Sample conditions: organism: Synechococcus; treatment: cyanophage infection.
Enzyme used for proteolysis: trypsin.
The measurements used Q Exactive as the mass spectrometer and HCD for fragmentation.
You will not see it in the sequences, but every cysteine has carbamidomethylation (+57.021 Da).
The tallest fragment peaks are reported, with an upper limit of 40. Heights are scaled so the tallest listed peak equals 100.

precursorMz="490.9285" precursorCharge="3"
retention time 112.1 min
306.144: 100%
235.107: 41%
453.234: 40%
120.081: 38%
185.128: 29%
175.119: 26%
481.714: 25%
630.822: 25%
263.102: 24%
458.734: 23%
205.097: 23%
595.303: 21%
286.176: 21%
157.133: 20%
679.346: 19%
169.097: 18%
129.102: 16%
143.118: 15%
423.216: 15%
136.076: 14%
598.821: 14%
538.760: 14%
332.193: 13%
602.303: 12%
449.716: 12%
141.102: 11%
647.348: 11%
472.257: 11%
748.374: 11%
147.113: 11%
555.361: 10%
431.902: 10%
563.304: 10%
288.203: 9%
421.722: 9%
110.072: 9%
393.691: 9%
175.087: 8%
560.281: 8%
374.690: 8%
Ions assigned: y1 +R = 175.119, y9^2 = 538.760, y10^2 +L = 595.303, y11^2 +A = 630.822, y12^2 +P = 679.346, y12^3 = 453.234, y10-64^2 = 563.304, y11-64^2 = 598.821, y12-64^2 = 647.348
Best candidate: IPALASVEDM[Oxidation]RPR (fairly confident)
PTMs: oxidation on M10 | Intensity explained: 24% | Cleavages seen: 5 of 12 | Observed mass: 1469.764 Da